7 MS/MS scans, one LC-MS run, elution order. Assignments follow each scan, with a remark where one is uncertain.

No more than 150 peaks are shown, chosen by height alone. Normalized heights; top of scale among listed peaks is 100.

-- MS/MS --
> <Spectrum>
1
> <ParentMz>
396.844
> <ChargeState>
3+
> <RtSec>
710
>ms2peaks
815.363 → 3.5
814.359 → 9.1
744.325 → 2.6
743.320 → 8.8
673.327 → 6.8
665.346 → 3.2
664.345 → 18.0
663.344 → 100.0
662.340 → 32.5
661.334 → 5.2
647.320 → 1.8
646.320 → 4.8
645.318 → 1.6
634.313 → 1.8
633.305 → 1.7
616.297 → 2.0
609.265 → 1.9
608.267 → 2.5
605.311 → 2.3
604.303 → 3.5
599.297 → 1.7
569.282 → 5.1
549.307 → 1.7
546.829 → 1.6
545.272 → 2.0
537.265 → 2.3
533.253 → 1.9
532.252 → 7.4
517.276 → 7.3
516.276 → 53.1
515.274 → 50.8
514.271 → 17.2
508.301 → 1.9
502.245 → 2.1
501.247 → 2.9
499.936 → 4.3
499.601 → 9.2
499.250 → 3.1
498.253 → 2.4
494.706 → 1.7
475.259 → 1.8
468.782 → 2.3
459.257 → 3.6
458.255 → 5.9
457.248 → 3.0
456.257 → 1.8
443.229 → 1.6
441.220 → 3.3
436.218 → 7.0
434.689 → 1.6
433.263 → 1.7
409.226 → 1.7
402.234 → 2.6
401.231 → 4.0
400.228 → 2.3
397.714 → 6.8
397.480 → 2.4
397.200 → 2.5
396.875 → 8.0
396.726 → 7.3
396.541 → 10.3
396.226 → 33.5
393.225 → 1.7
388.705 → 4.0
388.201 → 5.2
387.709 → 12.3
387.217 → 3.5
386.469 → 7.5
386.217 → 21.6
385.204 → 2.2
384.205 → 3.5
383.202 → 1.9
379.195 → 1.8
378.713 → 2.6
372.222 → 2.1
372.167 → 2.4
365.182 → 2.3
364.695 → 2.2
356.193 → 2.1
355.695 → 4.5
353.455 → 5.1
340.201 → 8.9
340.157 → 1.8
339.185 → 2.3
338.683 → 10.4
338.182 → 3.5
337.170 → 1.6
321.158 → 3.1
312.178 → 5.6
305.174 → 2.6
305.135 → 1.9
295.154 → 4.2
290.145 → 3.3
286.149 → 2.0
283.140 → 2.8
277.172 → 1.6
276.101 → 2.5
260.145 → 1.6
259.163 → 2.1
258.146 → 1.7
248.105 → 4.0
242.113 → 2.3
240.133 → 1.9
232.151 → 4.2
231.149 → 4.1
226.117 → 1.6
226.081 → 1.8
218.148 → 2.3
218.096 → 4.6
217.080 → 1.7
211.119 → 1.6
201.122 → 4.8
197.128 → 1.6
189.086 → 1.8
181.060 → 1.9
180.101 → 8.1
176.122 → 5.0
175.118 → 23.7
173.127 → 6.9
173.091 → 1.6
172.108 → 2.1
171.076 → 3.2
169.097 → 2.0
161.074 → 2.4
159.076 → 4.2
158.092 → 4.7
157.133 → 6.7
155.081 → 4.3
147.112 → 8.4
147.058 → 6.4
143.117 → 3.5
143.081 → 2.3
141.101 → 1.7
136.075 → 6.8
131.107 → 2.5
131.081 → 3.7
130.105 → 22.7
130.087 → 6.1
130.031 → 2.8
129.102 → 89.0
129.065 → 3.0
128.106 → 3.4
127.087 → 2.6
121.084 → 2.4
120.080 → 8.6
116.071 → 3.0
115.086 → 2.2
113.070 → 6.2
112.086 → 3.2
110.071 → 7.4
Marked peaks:
110.071	Imm-H
112.086	Imm-R-NH3
158.092	y1-NH3
173.127	a2
175.118	y1
176.122	y1 isotope
201.122	b2
295.154	y2-NH3
312.178	y2
372.167	y5²⁺
441.220	y3
494.706	y7²⁺
569.282	y4
743.320	y5
744.325	y5 isotope
814.359	y6
815.363	y6 isotope
Call: VTC[+71.0371]AC[+71.0371]QEHR (confidence 0.90)
Neutral mass: 1187.510 Da

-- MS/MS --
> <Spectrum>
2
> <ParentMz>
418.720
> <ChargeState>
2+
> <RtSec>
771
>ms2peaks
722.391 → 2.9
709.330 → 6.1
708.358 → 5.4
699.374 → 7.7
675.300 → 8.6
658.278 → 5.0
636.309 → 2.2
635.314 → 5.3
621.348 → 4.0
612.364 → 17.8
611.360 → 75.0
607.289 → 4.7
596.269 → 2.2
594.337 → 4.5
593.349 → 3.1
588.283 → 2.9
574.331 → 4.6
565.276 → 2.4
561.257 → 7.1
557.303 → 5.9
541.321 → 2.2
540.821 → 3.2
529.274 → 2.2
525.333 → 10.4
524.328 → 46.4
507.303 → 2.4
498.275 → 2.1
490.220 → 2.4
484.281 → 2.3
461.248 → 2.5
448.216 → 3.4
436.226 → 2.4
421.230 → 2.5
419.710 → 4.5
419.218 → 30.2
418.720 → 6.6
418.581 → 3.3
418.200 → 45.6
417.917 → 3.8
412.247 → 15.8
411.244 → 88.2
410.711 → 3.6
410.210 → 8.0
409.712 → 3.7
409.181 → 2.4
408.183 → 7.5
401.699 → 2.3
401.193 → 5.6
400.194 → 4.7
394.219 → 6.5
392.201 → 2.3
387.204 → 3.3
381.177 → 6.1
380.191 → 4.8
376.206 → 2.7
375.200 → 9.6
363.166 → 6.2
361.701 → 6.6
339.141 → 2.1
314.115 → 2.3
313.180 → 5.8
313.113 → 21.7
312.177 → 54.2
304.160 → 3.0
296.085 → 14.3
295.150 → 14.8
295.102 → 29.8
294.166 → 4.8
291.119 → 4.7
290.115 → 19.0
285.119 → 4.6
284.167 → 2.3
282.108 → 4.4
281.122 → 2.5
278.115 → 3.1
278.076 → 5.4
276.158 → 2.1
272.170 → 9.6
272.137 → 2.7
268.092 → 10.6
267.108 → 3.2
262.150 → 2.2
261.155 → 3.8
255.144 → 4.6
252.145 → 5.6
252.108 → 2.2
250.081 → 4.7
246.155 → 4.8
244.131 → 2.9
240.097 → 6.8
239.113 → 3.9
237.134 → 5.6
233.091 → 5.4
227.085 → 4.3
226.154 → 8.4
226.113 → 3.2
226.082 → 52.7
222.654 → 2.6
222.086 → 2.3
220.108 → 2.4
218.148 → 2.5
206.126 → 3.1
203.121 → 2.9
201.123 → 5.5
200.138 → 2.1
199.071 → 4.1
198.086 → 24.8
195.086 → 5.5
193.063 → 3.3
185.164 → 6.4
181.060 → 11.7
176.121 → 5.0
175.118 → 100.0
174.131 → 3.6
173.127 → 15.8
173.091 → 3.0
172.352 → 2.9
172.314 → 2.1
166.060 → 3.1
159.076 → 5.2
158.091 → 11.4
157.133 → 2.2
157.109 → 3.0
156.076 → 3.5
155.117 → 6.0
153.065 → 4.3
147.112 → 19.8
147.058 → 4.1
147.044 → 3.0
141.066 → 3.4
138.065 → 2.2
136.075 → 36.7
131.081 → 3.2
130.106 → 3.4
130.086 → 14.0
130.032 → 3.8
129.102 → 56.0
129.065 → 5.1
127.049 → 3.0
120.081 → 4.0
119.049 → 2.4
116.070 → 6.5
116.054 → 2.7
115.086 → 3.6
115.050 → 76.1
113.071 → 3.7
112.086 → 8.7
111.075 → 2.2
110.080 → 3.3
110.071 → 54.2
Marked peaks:
110.071	Imm-H
111.075	Imm-H isotope
112.086	Imm-R-NH3
157.109	y1-H2O
158.091	y1-NH3
175.118	y1
176.121	y1 isotope
195.086	b2
255.144	y2-NH3
272.170	y2
409.712	p-H2O²⁺
410.210	p-NH3²⁺
410.711	p-NH3²⁺ isotope
418.720	p²⁺
436.226	b4
529.274	y4
565.276	b5
699.374	y6
Call: HGLQEPR (confidence 0.70) or HKDPSPR (confidence 0.10)
The fragments do not clearly separate these candidates.
Neutral mass: 835.425 Da

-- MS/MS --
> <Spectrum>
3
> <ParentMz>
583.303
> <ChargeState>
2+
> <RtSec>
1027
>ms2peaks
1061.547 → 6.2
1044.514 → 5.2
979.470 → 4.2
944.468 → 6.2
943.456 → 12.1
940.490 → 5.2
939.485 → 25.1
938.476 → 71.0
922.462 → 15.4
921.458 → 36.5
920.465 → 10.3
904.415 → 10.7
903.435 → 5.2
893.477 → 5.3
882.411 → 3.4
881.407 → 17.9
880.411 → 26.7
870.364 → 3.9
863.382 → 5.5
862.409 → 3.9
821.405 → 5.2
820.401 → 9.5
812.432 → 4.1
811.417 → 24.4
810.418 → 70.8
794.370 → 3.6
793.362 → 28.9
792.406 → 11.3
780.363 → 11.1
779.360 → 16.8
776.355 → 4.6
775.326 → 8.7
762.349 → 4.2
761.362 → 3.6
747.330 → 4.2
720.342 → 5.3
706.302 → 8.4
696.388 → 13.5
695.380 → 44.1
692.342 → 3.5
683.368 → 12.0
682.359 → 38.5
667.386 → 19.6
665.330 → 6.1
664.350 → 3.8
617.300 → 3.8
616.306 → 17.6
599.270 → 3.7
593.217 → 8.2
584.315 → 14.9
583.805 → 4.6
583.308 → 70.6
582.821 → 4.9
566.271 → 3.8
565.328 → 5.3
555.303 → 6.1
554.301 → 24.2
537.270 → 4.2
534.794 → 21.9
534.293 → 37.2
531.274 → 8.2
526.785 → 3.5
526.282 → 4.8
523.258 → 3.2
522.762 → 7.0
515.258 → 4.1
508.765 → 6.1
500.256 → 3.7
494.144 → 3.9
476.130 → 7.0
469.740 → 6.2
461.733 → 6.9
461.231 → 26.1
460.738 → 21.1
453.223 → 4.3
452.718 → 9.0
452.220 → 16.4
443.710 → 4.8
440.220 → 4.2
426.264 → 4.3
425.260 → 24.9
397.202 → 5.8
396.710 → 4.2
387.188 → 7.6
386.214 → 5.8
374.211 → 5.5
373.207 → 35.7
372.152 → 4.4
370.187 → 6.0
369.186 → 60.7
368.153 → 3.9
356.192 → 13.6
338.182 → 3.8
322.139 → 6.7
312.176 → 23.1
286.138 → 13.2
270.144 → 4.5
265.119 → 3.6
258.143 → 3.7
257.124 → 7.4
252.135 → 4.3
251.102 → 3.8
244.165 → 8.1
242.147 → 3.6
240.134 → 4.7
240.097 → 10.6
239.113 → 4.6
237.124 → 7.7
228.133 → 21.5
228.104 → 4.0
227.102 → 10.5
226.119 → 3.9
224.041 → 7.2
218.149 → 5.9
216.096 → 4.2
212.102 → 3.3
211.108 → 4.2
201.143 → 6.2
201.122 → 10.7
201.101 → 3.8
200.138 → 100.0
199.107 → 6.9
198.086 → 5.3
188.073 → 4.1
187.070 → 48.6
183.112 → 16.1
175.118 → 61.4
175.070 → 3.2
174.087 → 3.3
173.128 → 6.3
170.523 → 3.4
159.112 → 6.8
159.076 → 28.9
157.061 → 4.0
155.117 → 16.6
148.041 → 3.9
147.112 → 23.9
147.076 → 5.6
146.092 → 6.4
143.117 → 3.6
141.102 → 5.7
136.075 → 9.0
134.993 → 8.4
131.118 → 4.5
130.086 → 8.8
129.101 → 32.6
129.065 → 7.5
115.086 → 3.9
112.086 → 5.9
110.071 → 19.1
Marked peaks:
110.071	Imm-H
112.086	Imm-R-NH3
175.118	y1
200.138	a2
201.143	a2 isotope
211.108	b2-NH3
228.133	b2
242.147	LQ internal
257.124	QQ internal
312.176	y2
338.182	b3-H2O
356.192	b3
396.710	y6-H2O²⁺
397.202	y6-NH3²⁺
425.260	y3
426.264	y3 isotope
460.738	y7-H2O²⁺
461.231	y7-NH3²⁺
461.733	y7-NH3²⁺ isotope
469.740	y7²⁺
526.282	y8²⁺
526.785	y8²⁺ isotope
537.270	y4-NH3
554.301	y4
555.303	y4 isotope
583.308	p²⁺
583.805	p²⁺ isotope
664.350	y5-H2O
665.330	y5-NH3
682.359	y5
683.368	y5 isotope
792.406	y6-H2O
810.418	y6
811.417	y6 isotope
920.465	y7-H2O
938.476	y7
939.485	y7 isotope
940.490	y7 2nd isotope
Call: NLQQQELHR (confidence 0.99)
Molecular formula: C48H80N18O16; Calculated mass: 1164.6000 Da; Intensity explained: 41%; Neutral mass: 1164.591 Da

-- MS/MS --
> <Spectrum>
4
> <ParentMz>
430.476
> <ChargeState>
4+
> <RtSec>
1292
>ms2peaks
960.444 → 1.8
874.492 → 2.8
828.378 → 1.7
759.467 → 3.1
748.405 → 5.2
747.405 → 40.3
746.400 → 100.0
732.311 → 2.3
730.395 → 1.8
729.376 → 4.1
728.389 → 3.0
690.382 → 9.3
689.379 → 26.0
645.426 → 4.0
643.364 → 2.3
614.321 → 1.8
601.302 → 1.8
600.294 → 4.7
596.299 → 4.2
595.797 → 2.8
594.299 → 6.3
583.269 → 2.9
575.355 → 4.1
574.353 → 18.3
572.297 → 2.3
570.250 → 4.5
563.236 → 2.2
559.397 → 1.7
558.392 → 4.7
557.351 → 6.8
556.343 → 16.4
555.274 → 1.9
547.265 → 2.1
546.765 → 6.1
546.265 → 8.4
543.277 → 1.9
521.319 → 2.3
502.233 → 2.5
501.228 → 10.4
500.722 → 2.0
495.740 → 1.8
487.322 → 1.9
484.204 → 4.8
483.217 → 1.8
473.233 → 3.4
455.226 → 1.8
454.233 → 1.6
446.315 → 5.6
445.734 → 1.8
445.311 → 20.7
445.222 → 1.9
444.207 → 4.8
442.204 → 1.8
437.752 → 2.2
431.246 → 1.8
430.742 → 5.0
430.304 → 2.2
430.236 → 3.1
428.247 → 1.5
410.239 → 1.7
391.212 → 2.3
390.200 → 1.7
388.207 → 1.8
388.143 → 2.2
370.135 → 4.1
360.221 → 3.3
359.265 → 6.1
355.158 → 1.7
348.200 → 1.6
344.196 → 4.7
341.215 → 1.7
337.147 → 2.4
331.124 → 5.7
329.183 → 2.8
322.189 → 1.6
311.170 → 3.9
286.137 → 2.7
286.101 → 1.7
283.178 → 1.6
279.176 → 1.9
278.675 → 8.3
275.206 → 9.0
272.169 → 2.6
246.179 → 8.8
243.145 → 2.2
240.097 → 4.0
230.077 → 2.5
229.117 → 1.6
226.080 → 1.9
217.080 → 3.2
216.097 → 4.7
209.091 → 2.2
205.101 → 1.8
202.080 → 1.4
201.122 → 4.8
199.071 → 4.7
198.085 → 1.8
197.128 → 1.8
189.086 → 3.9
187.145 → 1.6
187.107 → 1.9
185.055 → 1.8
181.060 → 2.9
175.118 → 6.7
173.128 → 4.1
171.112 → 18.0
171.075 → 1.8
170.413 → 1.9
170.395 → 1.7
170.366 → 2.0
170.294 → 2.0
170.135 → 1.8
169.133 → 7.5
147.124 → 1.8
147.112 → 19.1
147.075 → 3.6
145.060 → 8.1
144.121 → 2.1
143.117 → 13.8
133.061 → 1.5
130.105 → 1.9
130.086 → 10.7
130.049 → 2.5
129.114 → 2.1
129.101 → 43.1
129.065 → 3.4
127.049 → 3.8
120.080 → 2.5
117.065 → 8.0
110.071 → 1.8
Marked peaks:
117.065	a2
127.049	b2-H2O
129.101	y1-H2O
130.086	y1-NH3
145.060	b2
147.112	y1
275.206	y2
370.135	b4-H2O
388.143	b4
437.752	y8²⁺
445.311	y4
446.315	y4 isotope
558.392	y5
559.397	y5 isotope
645.426	y6
732.311	b7
759.467	y7
874.492	y8
Call: GSENKTDLDNSIGIKK (confidence 0.99)
Molecular formula: C71H123N21O28; Calculated mass: 1717.8846 Da; Intensity explained: 22%; Neutral mass: 1717.875 Da
Probable second peptide in the scan: LGDSQLVK (2+), giving b2 171.112, y2 246.179, b3 286.137, y3 359.265, y4 487.322, b5 501.228, y5 574.353, y6 689.379, y7 746.400

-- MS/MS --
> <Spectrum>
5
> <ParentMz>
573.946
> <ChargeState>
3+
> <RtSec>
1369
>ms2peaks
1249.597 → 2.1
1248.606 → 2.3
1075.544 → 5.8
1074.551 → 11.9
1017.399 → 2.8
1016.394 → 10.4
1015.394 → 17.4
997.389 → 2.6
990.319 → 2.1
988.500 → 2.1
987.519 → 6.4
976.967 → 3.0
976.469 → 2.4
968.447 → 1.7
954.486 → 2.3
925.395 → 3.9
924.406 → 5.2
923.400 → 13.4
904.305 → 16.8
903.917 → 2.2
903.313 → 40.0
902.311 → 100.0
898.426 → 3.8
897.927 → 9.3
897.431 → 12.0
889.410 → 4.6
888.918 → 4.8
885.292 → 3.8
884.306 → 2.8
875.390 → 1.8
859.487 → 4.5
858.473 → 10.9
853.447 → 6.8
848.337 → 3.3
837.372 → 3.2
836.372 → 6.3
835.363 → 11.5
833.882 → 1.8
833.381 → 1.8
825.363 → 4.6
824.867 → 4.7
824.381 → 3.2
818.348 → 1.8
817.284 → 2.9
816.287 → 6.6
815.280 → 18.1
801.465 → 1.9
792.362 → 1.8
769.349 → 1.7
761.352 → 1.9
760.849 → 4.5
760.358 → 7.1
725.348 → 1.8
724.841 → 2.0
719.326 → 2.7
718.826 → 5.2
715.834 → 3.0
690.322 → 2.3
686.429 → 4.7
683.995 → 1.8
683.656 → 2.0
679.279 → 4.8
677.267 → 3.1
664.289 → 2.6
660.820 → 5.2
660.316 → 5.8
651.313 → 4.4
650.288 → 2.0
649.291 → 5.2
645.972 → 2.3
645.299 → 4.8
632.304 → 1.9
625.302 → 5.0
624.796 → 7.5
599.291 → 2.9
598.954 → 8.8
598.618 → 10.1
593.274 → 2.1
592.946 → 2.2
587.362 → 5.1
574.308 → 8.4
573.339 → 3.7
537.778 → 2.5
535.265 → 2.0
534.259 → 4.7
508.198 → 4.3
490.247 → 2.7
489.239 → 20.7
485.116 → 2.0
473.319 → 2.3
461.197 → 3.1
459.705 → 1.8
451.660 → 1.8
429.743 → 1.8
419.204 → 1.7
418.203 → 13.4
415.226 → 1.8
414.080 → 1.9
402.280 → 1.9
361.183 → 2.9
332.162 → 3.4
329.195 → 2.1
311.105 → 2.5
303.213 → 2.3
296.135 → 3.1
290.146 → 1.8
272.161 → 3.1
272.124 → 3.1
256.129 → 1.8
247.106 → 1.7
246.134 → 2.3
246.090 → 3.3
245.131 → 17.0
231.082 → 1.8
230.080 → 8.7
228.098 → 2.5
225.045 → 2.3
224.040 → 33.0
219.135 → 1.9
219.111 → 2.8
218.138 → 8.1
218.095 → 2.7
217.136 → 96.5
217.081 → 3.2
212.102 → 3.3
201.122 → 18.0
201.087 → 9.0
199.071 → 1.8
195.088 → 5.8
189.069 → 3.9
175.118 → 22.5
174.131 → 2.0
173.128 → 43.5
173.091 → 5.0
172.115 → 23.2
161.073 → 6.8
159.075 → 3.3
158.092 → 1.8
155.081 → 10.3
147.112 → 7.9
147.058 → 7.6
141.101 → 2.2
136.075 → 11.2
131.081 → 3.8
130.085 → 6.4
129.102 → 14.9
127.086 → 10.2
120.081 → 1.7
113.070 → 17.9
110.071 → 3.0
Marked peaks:
129.102	y1-H2O
130.085	y1-NH3
147.112	y1
173.128	a2
174.131	a2 isotope
201.122	b2
272.161	b3
303.213	y2
402.280	y3
429.743	y8²⁺
473.319	y4
537.778	y10²⁺
587.362	y5
624.796	y11²⁺
625.302	y11²⁺ isotope
651.313	y12-H2O²⁺
660.316	y12²⁺
660.820	y12²⁺ isotope
686.429	y6
715.834	y13-H2O²⁺
724.841	y13²⁺
725.348	y13²⁺ isotope
760.358	y14²⁺
801.465	y7
858.473	y8
987.519	y9
1074.551	y10
1248.606	y11
Call: SLAEAC[+71.0371]SEGDVNAVRK (confidence 0.90)
Neutral mass: 1718.816 Da

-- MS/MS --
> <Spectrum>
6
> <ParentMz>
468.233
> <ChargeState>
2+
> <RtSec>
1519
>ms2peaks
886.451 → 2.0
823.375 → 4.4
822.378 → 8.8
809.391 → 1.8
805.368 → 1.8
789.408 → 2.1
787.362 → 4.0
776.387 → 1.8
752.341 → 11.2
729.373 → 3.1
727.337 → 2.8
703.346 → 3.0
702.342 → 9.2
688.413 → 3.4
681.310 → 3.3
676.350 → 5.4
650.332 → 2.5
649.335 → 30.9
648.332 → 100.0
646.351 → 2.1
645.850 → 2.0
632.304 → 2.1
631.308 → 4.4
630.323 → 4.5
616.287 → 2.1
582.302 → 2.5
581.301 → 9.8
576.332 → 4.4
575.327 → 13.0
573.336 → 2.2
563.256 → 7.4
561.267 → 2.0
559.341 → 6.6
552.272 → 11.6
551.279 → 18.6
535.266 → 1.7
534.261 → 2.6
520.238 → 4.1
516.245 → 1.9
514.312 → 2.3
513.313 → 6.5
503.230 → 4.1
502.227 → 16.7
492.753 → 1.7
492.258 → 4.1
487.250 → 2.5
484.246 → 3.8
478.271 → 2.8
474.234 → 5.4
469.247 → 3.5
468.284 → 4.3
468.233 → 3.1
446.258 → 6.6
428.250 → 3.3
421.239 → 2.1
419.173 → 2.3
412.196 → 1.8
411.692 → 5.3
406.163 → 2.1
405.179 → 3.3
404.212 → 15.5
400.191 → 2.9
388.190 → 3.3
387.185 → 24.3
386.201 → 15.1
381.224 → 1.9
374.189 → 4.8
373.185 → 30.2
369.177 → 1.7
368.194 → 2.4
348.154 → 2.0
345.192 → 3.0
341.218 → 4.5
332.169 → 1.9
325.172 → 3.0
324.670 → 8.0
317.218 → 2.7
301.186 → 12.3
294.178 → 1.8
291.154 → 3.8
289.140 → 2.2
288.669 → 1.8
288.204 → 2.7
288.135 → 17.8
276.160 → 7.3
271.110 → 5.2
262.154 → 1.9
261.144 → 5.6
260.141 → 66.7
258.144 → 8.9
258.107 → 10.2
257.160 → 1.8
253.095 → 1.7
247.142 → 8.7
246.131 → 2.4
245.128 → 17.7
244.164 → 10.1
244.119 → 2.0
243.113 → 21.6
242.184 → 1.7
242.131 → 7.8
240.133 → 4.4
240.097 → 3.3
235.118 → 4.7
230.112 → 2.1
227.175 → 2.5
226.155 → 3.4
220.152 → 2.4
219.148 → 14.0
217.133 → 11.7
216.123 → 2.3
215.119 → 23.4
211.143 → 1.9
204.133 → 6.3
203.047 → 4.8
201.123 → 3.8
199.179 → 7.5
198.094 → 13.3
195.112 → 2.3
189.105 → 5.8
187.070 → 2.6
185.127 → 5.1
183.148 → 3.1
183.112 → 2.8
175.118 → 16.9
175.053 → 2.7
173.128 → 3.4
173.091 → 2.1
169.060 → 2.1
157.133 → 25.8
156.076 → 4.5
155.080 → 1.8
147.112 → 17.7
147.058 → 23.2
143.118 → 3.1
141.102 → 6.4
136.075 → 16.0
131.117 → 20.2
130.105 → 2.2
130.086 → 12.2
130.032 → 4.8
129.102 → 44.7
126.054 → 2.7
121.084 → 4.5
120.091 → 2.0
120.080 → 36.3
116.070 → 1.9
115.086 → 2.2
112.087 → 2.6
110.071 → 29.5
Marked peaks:
120.080	Imm-F
121.084	Imm-F isotope
129.102	y1-H2O
130.086	y1-NH3
130.105	y1-H2O isotope
147.112	y1
258.144	y2-H2O
260.141	a2
261.144	a2 isotope
288.135	b2
289.140	b2 isotope
324.670	y5²⁺
325.172	y5²⁺ isotope
373.185	PFQ internal
374.189	PFQ internal isotope
386.201	y3-H2O
387.185	y3-NH3
388.190	y3-NH3 isotope
404.212	y3
411.692	y6²⁺
412.196	y6²⁺ isotope
419.173	C[+71.0371]PF internal
468.233	p²⁺
502.227	PFQE internal
503.230	PFQE internal isotope
551.279	y4
630.323	y5-H2O
631.308	y5-NH3
648.332	y5
649.335	y5 isotope
822.378	y6
823.375	y6 isotope
Call: LC[+71.0371]PFQEK (confidence 0.90)
Neutral mass: 934.451 Da

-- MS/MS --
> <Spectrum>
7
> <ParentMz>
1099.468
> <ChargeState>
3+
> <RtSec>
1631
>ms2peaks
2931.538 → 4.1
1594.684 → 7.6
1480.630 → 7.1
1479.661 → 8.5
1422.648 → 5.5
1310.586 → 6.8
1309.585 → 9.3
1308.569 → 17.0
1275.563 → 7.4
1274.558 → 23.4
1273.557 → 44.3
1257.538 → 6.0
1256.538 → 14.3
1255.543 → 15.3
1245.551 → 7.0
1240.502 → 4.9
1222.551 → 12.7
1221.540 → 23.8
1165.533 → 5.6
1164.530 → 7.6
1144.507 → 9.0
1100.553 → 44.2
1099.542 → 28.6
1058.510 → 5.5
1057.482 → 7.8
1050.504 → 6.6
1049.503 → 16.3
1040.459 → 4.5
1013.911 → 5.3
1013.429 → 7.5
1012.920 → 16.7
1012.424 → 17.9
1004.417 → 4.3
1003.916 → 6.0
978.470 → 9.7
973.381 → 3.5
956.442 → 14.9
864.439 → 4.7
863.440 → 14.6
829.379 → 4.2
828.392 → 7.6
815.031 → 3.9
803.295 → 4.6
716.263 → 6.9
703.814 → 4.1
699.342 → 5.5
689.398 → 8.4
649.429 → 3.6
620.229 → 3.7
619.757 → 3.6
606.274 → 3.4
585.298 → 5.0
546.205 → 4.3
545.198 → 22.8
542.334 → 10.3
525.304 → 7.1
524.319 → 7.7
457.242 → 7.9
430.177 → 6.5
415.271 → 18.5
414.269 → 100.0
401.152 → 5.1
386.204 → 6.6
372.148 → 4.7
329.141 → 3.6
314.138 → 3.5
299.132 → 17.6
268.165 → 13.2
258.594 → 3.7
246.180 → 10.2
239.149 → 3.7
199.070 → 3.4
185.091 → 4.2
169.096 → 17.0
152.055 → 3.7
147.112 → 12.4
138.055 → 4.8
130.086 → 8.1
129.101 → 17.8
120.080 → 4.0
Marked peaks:
120.080	b2-H2O²⁺
129.101	y1-H2O
130.086	y1-NH3
147.112	y1
169.096	PA internal
185.091	b3-NH3²⁺
239.149	b2-H2O
246.180	y2
268.165	PAV internal
299.132	PSN internal
372.148	QNE internal
386.204	b3
414.269	y4
415.271	y4 isotope
430.177	PSNM internal
457.242	b4
525.304	y5-NH3
542.334	y5
545.198	PSNMD internal
546.205	PSNMD internal isotope
585.298	b5
689.398	y6
699.342	b6
828.392	b7
863.440	y7
864.439	y7 isotope
956.442	b8
978.470	y8
1003.916	y19-NH3²⁺
1004.417	y19-NH3²⁺ isotope
1012.424	y19²⁺
1012.920	y19²⁺ isotope
1013.429	y19²⁺ 2nd isotope
1040.459	b9-NH3
1049.503	y9
1050.504	y9 isotope
1057.482	b9
1144.507	b10
1164.530	y10
1165.533	y10 isotope
1221.540	y11
1222.551	y11 isotope
1255.543	b11-H2O
1256.538	b11-H2O isotope
1257.538	b11-H2O 2nd isotope
1273.557	b11
1274.558	b11 isotope
1275.563	b11 2nd isotope
1308.569	y12
1422.648	y13
1479.661	y14
1594.684	y15
Call: KQEAQNEQTSEPSNMDGNSGDADC[+71.0371]FQPAVK (confidence 0.90)
Neutral mass: 3295.382 Da

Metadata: In terms of species, the sample is from Homo sapiens. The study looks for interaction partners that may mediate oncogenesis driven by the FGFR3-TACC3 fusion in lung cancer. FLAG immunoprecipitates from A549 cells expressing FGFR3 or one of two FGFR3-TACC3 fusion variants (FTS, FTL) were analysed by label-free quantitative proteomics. Sample details: strain: A549; material: cell lysate immunoprecipitate; extract: anti-FLAG immunoprecipitation. Digestion was done with trypsin. The fragmentation method was HCD, and the measurements were made on Orbitrap Exploris 480.